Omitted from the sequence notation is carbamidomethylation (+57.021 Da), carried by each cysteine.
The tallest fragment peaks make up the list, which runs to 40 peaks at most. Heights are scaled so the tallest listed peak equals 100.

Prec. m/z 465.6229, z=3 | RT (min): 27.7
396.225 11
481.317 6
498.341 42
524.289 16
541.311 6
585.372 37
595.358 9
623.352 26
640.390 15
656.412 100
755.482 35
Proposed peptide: QGKVQVVASPLIR
P(correct): 0.90
Modified residues: none | Calculated mass: 1393.8405 Da | Mass error: +4.5 ppm | Matched intensity: 92% | Bond coverage: 5 of 12 | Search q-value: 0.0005 | Organism: Arabidopsis thaliana | Observed mass: 1393.847 Da | Order taken from the database: Q1-Q5, P10-R13
Peak labels:
y6 656.412
y4 498.341
y5 585.372
y7 755.482
b6-NH3 623.352
b5-NH3 524.289
b4-NH3 396.225
b5 541.311
y4-NH3 481.317

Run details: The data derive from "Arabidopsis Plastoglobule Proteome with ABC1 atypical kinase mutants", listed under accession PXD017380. The sample was obtained from Arabidopsis thaliana. Enzyme: trypsin. The spectra were recorded on Q Exactive.